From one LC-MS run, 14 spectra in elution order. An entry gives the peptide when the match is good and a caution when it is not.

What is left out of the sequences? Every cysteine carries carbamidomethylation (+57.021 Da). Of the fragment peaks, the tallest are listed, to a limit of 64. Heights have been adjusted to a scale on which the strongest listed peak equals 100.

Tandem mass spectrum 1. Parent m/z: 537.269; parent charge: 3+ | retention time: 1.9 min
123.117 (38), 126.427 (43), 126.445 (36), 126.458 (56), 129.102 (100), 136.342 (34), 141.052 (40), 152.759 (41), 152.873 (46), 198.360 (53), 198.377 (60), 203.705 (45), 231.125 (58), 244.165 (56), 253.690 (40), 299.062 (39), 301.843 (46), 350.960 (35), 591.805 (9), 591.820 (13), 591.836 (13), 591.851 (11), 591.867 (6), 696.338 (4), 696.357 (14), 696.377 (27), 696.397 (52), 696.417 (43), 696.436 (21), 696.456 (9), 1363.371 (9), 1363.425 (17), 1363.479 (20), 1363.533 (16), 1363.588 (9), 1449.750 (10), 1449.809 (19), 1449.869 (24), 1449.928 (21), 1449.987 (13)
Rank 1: KHYTCSHPQINPK
How sure: 60%
Identified fragments:
  129.102 y1-H2O
  244.165 y2
  696.397 y6

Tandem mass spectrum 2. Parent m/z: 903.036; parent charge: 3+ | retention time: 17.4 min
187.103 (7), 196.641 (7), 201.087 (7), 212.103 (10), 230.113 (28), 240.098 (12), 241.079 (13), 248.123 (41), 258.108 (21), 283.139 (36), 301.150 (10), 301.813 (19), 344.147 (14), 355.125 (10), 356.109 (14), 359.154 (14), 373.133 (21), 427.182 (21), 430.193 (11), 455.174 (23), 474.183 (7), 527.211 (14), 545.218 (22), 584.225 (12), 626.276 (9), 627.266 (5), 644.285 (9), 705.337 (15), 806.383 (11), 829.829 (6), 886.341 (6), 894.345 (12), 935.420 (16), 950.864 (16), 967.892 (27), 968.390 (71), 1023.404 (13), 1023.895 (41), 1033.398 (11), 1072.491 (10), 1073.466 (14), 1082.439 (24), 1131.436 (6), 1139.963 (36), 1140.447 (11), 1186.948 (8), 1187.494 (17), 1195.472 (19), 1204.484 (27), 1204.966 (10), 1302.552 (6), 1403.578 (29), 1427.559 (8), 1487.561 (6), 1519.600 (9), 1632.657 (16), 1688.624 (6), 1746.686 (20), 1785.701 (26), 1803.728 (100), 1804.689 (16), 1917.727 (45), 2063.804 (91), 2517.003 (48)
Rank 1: ATQEDVEMGNNDTDDHETKAEETQ
How sure: 99%
Chemical formula: C105H163N31O51S
Calculated monoisotopic mass: 2706.0835 Da
Matched intensity: 65%
From protein: HMG box domain-containing protein (SMACR_01987, A0A8S8ZPS3)
Position in protein: 338-361
Taxon: Sordaria macrospora
Identified fragments:
  201.087 int AE
  230.113 y2-H2O
  240.098 int QE-H2O
  248.123 y2
  258.108 int QE
  283.139 b3-H2O
  301.150 b3
  344.147 int EDV
  355.125 int QED-H2O
  359.154 y3-H2O
  373.133 int QED
  430.193 b4
  474.183 int TQED
  527.211 b5-H2O
  545.218 b5
  626.276 b6-H2O
  627.266 b6-NH3
  644.285 b6
  705.337 y6
  806.383 y7
  935.420 y8
  967.892 y17++
  1023.404 y18-H2O++
  1023.895 y18-NH3++
  1072.491 y9
  1195.472 y21-NH3++
  1302.552 y11
  1403.578 y12
  1632.657 y14
  1746.686 y15
  1785.701 y16-H2O
  1803.728 y16
  1917.727 y17-NH3
  2063.804 y18
  2517.003 y22-H2O

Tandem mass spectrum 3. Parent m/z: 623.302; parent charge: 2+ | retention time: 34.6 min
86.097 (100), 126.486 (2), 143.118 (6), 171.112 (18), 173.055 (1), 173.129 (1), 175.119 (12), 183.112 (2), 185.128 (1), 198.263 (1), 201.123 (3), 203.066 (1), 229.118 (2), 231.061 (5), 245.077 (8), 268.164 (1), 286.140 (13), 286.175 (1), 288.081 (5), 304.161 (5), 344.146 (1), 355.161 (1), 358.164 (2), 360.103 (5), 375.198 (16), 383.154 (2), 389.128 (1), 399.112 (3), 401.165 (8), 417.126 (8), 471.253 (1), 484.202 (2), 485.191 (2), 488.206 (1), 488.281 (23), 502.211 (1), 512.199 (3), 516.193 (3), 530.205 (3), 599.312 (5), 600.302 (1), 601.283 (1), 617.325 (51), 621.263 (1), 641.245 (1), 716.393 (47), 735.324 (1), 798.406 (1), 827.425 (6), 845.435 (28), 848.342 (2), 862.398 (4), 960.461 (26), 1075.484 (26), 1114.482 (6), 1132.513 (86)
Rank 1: IGDDEVELAER
How sure: 99%
Chemical formula: C51H84N14O22
Calculated monoisotopic mass: 1244.5885 Da
Matched intensity: 93%
From protein: FHF complex subunit HOOK-interacting protein C-terminal domain-containing protein (SMACR_07965, A0A8S8ZMQ1)
Position in protein: 920-930
Taxon: Sordaria macrospora
Identified fragments:
  86.097 imm L/I
  143.118 a2
  171.112 b2
  173.055 int GD
  175.119 y1
  185.128 int LA
  201.123 int EV-CO
  203.066 int DD-CO
  229.118 int EV
  231.061 int DD
  245.077 int DE
  286.140 b3
  288.081 int GDD
  304.161 y2
  344.146 int DEV
  360.103 int DDE
  375.198 y3
  383.154 b4-H2O
  401.165 b4
  417.126 int GDDE
  471.253 y4-NH3
  488.281 y4
  502.211 a5
  512.199 b5-H2O
  530.205 b5
  599.312 y5-H2O
  600.302 y5-NH3
  617.325 y5
  716.393 y6
  827.425 y7-H2O
  845.435 y7
  960.461 y8
  1075.484 y9
  1132.513 y10

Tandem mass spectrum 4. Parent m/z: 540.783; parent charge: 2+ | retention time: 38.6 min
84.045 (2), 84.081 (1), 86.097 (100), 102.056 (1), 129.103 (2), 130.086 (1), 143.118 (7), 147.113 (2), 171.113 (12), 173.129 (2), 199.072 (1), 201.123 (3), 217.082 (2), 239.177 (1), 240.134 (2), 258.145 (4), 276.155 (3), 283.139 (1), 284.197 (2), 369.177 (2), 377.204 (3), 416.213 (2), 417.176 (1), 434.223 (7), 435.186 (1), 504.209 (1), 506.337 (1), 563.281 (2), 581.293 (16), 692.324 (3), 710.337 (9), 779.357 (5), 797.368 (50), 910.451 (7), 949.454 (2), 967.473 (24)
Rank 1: LGISEFGTEK
How sure: 99%
Chemical formula: C48H77N11O17
Calculated monoisotopic mass: 1079.5499 Da
Matched intensity: 97%
From protein: GCS light chain (SMACR_06511, A0A8S8ZF87)
Position in protein: 217-226
Taxon: Sordaria macrospora
Identified fragments:
  84.045 imm E-H2O
  84.081 imm K-NH3
  86.097 imm L/I
  102.056 imm E
  129.103 y1-H2O
  130.086 y1-NH3
  143.118 a2
  147.113 y1
  171.113 b2
  173.129 int IS-CO
  199.072 int SE-H2O
  201.123 int IS
  217.082 int SE
  258.145 y2-H2O
  276.155 y2
  284.197 b3
  377.204 y3
  416.213 y4-H2O
  434.223 y4
  435.186 int EFGT
  563.281 y5-H2O
  581.293 y5
  692.324 y6-H2O
  710.337 y6
  779.357 y7-H2O
  797.368 y7
  910.451 y8
  949.454 y9-H2O
  967.473 y9

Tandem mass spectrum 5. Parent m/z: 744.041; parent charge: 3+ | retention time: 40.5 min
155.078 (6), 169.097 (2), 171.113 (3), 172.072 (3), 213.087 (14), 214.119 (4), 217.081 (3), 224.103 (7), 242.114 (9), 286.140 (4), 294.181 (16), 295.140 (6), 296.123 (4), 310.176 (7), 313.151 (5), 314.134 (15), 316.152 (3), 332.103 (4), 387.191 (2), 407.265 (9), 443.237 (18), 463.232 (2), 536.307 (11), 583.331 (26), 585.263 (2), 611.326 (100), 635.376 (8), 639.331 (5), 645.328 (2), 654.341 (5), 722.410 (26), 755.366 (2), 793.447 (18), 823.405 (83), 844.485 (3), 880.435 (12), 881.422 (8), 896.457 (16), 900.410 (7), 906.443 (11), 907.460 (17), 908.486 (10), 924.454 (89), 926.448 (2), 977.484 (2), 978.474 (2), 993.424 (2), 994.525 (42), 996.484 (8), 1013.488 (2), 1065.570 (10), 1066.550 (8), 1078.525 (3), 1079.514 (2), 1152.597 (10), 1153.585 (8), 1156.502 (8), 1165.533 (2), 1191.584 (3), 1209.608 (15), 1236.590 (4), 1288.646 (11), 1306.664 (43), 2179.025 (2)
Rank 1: RGQTPAPDTPGSASNASVEIFK
How sure: 99%
Chemical formula: C95H152N28O34
Calculated monoisotopic mass: 2229.1026 Da
Matched intensity: 78%
From protein: Uncharacterized protein (SMACR_01890, A0A8S8ZX18)
Position in protein: 357-378
Taxon: Sordaria macrospora
Identified fragments:
  169.097 int PA
  213.087 int PD
  217.081 int DT
  224.103 int PGS-H2O
  242.114 int PGS
  294.181 y2
  296.123 int PDT-H2O
  313.151 int PGSA
  314.134 int PDT
  316.152 int SVE
  387.191 int ASVE
  407.265 y3
  443.237 b4
  536.307 y4
  583.331 a6
  611.326 b6
  635.376 y5
  645.328 y13-NH3++
  722.410 y6
  793.447 y7
  823.405 b8
  896.457 a9
  906.443 b9-H2O
  924.454 b9
  994.525 y9
  1078.525 b11
  1152.597 y11
  1209.608 y12
  1236.590 b13
  1288.646 y13-H2O
  1306.664 y13

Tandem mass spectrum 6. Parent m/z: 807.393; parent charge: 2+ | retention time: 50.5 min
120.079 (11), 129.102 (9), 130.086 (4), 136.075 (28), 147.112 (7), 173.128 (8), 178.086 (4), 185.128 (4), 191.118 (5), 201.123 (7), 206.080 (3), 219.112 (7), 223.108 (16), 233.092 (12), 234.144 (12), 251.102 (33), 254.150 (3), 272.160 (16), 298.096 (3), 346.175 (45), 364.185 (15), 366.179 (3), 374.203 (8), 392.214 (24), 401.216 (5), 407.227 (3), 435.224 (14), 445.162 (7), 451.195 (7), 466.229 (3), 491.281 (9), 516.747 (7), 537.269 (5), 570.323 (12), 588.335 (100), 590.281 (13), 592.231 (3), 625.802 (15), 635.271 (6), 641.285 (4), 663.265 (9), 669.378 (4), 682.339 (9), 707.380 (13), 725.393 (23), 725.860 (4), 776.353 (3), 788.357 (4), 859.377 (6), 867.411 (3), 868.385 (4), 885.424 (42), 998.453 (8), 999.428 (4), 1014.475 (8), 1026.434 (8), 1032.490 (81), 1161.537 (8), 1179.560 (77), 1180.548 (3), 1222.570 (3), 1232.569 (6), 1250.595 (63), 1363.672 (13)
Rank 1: YSIAFFCHPVGTSK
How sure: 99%
Chemical formula: C75H108N18O20S
Calculated monoisotopic mass: 1612.7708 Da
Matched intensity: 92%
From protein: Fe2OG dioxygenase domain-containing protein (SMACR_04050, A0A8S8ZRS4)
Position in protein: 298-311
Taxon: Sordaria macrospora
Identified fragments:
  120.079 imm F
  129.102 y1-H2O
  130.086 y1-NH3
  136.075 imm Y
  147.112 y1
  173.128 int SI-CO
  185.128 int IA
  191.118 int AF-CO
  201.123 int SI
  219.112 int AF
  223.108 a2
  233.092 b2-H2O
  234.144 y2
  251.102 b2
  254.150 int PVG
  272.160 int SIA
  298.096 int CH
  346.175 b3-H2O
  364.185 b3
  366.179 int AFF
  374.203 y4-H2O
  392.214 y4
  407.227 a4
  435.224 b4
  445.162 int FCH
  491.281 y5
  516.747 y9++
  570.323 y6-H2O
  588.335 y6
  590.281 y10++
  592.231 int FFCH
  625.802 y11++
  682.339 y12++
  707.380 y7-H2O
  725.393 y7
  725.860 y13++
  867.411 y8-H2O
  868.385 y8-NH3
  885.424 y8
  998.453 a8
  1014.475 y9-H2O
  1026.434 b8
  1032.490 y9
  1161.537 y10-H2O
  1179.560 y10
  1222.570 b10
  1250.595 y11
  1363.672 y12

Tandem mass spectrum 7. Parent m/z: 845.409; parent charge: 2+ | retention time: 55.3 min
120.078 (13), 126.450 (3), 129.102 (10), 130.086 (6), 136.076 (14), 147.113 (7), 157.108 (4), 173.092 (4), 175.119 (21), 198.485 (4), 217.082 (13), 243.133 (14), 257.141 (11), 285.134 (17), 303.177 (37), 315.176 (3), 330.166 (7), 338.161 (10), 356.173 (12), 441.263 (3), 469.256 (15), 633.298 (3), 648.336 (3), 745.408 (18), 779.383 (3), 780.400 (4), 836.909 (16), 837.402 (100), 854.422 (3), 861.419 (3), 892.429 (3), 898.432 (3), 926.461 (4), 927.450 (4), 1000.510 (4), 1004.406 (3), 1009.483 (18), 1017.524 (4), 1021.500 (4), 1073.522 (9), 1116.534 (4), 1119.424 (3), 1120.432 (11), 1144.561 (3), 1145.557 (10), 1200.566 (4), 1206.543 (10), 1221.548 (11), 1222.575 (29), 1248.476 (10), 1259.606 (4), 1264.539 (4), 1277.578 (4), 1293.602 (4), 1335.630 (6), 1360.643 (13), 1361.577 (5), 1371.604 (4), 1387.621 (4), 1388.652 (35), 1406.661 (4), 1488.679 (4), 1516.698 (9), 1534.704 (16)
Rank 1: HFAIPDPSDEITGYK
How sure: 90%
Chemical formula: C77H112N18O25
Calculated monoisotopic mass: 1688.8046 Da
Matched intensity: 29%
From protein: Meiotic recombination protein DMC1 (SMACR_09033, A0A8S8ZZS4)
Position in protein: 80-94
Taxon: Sordaria macrospora
Identified fragments:
  129.102 y1-H2O
  130.086 y1-NH3
  136.076 imm Y
  147.113 y1
  257.141 a2
  285.134 b2
  338.161 b3-H2O
  356.173 b3
  441.263 a4
  469.256 b4
  1009.483 y9
  1222.575 b11
  1388.652 y13-NH3

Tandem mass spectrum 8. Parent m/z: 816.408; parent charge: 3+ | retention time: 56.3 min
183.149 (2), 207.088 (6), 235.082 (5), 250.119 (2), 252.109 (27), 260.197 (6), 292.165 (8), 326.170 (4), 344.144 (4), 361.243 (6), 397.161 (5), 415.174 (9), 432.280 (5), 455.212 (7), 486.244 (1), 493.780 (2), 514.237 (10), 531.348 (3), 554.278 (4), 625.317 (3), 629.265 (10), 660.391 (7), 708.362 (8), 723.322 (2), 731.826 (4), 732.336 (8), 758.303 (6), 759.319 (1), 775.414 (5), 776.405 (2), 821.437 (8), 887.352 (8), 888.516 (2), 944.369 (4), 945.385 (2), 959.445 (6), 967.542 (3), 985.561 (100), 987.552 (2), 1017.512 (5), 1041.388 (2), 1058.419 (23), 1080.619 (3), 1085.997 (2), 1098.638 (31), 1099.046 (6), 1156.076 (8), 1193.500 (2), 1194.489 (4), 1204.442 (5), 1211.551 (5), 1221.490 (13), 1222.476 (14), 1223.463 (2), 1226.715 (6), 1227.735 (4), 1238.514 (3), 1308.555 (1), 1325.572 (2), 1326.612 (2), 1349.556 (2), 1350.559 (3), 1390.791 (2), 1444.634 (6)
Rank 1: HNYVDEEGNYKLPLDEVATIK
How sure: 99%
Chemical formula: C109H167N27O37
Calculated monoisotopic mass: 2446.2016 Da
Matched intensity: 77%
From protein: Importin N-terminal domain-containing protein (SMACR_04482, A0A8S9A044)
Position in protein: 68-88
Taxon: Sordaria macrospora
Identified fragments:
  235.082 b2-NH3
  252.109 b2
  260.197 y2
  292.165 int YK
  326.170 int PLD
  344.144 int VDE
  361.243 y3
  397.161 b3-H2O
  415.174 b3
  432.280 y4
  455.212 int PLDE
  486.244 a4
  514.237 b4
  531.348 y5
  554.278 int PLDEV
  625.317 int PLDEVA
  629.265 b5
  660.391 y6
  723.322 b12-NH3++
  731.826 b12++
  758.303 b6
  775.414 y7
  887.352 b7
  888.516 y8
  944.369 b8
  967.542 y9-H2O
  985.561 y9
  1041.388 b9-NH3
  1058.419 b9
  1080.619 y10-H2O
  1085.997 b19-NH3++
  1098.638 y10
  1204.442 b10-NH3
  1221.490 b10
  1226.715 y11
  1349.556 b11
  1350.559 b11 13C
  1444.634 b12-H2O

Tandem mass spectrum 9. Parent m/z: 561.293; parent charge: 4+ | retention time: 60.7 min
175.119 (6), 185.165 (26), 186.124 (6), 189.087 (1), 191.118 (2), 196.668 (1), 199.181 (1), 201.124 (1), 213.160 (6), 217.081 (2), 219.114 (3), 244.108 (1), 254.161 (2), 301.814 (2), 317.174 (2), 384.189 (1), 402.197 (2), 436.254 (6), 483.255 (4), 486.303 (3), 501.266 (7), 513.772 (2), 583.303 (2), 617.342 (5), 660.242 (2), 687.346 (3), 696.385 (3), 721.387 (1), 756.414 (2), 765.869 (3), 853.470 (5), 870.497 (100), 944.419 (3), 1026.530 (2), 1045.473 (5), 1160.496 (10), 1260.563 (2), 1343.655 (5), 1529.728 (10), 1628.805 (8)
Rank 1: LVDTGKVWGWDDPRMPTIR
How sure: 90%
Chemical formula: C101H156N28O28S
Calculated monoisotopic mass: 2241.1365 Da
Matched intensity: 75%
From protein: glutamate--tRNA ligase (SMACR_05130, A0A8S8ZMM9)
Position in protein: 367-385
Taxon: Sordaria macrospora
Identified fragments:
  175.119 y1
  185.165 a2
  186.124 y3-H2O++
  189.087 int DT-CO
  213.160 b2
  217.081 int DT
  244.108 int WG
  254.161 int PR
  402.197 int DTGK
  486.303 y4
  583.303 int PRMPT
  617.342 y5
  696.385 b7-NH3
  756.414 y6-NH3
  853.470 y7-NH3
  870.497 y7
  1343.655 y11
  1529.728 y12
  1628.805 y13

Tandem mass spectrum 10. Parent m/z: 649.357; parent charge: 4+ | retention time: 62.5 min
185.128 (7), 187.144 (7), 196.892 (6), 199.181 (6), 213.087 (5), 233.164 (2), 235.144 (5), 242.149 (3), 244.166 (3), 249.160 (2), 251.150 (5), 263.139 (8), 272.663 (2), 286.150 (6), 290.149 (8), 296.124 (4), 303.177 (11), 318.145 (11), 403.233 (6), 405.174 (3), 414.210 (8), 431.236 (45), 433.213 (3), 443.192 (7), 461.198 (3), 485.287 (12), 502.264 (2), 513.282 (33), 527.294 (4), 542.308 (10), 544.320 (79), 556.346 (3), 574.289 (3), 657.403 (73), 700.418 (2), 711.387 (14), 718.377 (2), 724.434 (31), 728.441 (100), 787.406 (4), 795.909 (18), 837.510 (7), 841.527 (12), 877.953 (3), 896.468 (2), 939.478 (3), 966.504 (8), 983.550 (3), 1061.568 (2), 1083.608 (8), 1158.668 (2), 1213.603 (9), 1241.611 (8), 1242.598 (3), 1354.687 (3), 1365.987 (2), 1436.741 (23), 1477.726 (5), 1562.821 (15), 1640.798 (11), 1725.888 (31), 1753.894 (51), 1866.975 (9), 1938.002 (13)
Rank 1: VYIHPTPSAKDNIPGYIALLQQR
How sure: 99%
Chemical formula: C119H188N32O33
Calculated monoisotopic mass: 2593.4017 Da
Matched intensity: 73%
From protein: GTPase-activating protein GYP7 (SMACR_02536, A0A8S8ZRJ4)
Position in protein: 74-96
Taxon: Sordaria macrospora
Identified fragments:
  185.128 int IA
  235.144 a2
  242.149 int LQ
  251.150 int IH
  263.139 b2
  272.663 y4++
  286.150 y2-NH3
  303.177 y2
  318.145 int PGY
  414.210 y3-NH3
  431.236 y3
  485.287 a4
  502.264 int PGYIA
  513.282 b4
  527.294 y4-NH3
  544.320 y4
  657.403 y5
  711.387 b6
  728.441 y6
  787.406 b15-NH3++
  841.527 y7
  966.504 b9
  1158.668 y10
  1436.741 b13
  1725.888 a16
  1753.894 b16
  1866.975 b17
  1938.002 b18

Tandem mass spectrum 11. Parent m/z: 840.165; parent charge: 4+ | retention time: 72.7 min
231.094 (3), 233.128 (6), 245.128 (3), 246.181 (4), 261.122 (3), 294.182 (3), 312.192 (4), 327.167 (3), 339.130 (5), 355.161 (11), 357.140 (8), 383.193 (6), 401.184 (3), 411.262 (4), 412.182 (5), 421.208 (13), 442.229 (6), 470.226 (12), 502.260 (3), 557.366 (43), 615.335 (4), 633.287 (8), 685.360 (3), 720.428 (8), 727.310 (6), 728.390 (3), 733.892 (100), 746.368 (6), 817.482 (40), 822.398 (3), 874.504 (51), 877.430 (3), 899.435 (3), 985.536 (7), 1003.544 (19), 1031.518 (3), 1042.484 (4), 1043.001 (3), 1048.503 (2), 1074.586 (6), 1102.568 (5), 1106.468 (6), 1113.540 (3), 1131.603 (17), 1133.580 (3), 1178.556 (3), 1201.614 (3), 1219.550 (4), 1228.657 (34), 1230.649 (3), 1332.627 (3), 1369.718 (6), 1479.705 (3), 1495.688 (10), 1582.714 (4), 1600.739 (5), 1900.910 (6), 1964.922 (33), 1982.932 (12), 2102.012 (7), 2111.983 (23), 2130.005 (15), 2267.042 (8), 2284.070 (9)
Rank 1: ETSGLYLIM[+15.9949]GGHSHTPLGDFPGAEGPYPTIVK
How sure: 90%
Chemical formula: C152H229N37O47S
Calculated monoisotopic mass: 3356.6387 Da
Matched intensity: 65%
From protein: 5'-nucleotidase (SMACR_07282, A0A8S8ZLE5)
Position in protein: 294-325
Taxon: Sordaria macrospora
Identified fragments:
  233.128 int PY-CO
  245.128 int FP
  246.181 y2
  261.122 int PY
  294.182 int TPL-H2O
  312.192 int TPL
  355.161 int PGAE
  357.140 b4-H2O
  383.193 int PLGD
  411.262 int PTIV
  412.182 int PGAEG
  421.208 int SGLY
  470.226 b5-H2O
  557.366 y5
  633.287 b6-H2O
  720.428 y6
  746.368 b7-H2O
  817.482 y7
  874.504 y8
  985.536 y9-H2O
  1003.544 y9
  1074.586 y10
  1131.603 y11
  1228.657 y12
  1600.739 b15
  1964.922 b19-H2O
  1982.932 b19
  2102.012 a20
  2111.983 b20-H2O
  2130.005 b20
  2284.070 b22

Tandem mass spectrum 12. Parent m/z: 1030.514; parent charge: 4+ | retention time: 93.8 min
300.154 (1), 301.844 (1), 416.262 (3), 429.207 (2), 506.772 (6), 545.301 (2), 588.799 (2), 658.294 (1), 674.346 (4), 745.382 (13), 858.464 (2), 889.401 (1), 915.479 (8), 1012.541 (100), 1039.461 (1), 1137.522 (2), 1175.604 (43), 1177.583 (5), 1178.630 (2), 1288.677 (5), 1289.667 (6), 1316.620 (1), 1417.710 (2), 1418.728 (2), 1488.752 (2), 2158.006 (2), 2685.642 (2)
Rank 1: GLKEDDSSKNLETNTDNDVLTILDAEIYPGLAEEGLAR
How sure: 90%
Chemical formula: C175H284N46O68
Calculated monoisotopic mass: 4118.0179 Da
Matched intensity: 88%
From protein: Isoleucine--tRNA ligase, cytoplasmic (SMACR_07812, A0A8S8ZH26)
Position in protein: 947-984
Taxon: Sordaria macrospora
Identified fragments:
  300.154 int LDA
  416.262 y4
  506.772 y10++
  545.301 y5
  658.294 b6
  674.346 y6
  745.382 y7
  858.464 y8
  915.479 y9
  1012.541 y10
  1175.604 y11
  1288.677 y12
  1316.620 b12
  1417.710 y13
  1488.752 y14

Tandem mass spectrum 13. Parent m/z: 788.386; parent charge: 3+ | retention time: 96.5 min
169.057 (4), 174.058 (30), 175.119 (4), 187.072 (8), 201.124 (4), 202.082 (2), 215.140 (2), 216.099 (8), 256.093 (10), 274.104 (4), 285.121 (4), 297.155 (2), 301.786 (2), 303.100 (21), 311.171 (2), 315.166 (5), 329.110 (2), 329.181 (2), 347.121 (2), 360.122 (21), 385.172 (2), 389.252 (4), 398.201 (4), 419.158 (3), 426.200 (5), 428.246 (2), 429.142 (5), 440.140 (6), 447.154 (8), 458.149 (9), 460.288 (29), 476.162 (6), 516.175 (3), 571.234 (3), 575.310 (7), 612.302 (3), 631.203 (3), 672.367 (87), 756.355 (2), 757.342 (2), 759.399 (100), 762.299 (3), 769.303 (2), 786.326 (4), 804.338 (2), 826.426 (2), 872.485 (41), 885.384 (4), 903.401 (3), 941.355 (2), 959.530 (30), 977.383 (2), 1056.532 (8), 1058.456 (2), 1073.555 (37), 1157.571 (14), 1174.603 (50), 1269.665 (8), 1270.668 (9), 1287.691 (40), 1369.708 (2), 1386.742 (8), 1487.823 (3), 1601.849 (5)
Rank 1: [+42.0106]-MEGSSDINTVLTNSLSPDATLR
How sure: 99%
Chemical formula: C97H163N27O39S
Calculated monoisotopic mass: 2362.1322 Da
Matched intensity: 84%
From protein: Importin-95 (SMACR_05454, A0A8S8ZI08)
Position in protein: 1-22
Taxon: Sordaria macrospora
Identified fragments:
  174.058 b1
  175.119 y1
  187.072 int EG
  201.124 int TV
  202.082 int NS
  215.140 int LT
  216.099 int NT
  256.093 int EGS-H2O
  274.104 int EGS
  297.155 int NTV-H2O
  303.100 b2
  311.171 int INT-H2O
  315.166 int NTV
  329.181 int INT
  347.121 int GSSD
  360.122 b3
  385.172 int PDAT
  389.252 y3
  419.158 a4
  429.142 b4-H2O
  447.154 b4
  460.288 y4
  516.175 b5-H2O
  575.310 y5
  631.203 b6-H2O
  672.367 y6
  759.399 y7
  762.299 b7
  872.485 y8
  977.383 b9
  1056.532 y10-NH3
  1058.456 b10-H2O
  1073.555 y10
  1157.571 y11-NH3
  1174.603 y11
  1269.665 y12-H2O
  1270.668 y12-NH3
  1287.691 y12
  1601.849 y15

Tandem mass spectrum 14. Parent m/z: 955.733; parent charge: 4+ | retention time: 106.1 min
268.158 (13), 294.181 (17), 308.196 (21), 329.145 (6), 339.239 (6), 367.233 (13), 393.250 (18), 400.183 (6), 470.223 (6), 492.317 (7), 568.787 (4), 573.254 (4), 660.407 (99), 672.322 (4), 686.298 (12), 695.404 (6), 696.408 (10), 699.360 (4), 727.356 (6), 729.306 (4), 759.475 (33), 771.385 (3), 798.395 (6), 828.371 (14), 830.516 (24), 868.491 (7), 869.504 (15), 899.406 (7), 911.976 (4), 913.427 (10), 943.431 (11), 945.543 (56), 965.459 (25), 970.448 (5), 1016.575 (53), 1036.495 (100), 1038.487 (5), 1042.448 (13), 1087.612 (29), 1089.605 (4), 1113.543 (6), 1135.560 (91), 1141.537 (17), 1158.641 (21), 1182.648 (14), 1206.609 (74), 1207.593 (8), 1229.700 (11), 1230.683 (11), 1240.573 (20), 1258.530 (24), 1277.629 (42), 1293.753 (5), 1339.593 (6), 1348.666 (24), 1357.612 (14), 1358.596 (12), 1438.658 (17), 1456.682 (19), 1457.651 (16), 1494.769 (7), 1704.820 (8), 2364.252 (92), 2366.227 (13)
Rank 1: SEPSEGVSGIADEVVPPLPATGESDAVAAAADAVPAVVFK
How sure: 90%
Chemical formula: C168H267N41O60
Calculated monoisotopic mass: 3818.9102 Da
Matched intensity: 48%
From protein: U1-type domain-containing protein (SMACR_07129, A0A8S8ZRR3)
Position in protein: 297-336
Taxon: Sordaria macrospora
Identified fragments:
  294.181 y2
  308.196 int PPL
  329.145 int AAAD
  367.233 int VPAV
  393.250 y3
  470.223 int PSEGV
  492.317 y4
  660.407 y6
  686.298 b7
  759.475 y7
  830.516 y8
  943.431 b10
  945.543 y9
  1016.575 y10
  1087.612 y11
  1158.641 y12
  1229.700 y13
  1258.530 b13
  1339.593 b14-H2O
  1357.612 b14
  1438.658 b15-H2O
  1456.682 b15
  2364.252 y25

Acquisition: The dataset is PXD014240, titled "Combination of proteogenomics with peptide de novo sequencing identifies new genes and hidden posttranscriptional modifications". Taxon: Sordaria macrospora. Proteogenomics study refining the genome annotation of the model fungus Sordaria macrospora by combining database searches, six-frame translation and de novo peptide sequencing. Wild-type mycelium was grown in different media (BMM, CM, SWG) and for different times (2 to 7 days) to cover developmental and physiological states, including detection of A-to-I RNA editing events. Recorded for this sample: strain: R19027 (wild type); genotype: wild type; genome: PRJNA391581; material: mycelium; time: 7 days; medium: BMM liquid medium; method: trypsin digestion, pH 8. Enzymatic digestion was performed using trypsin.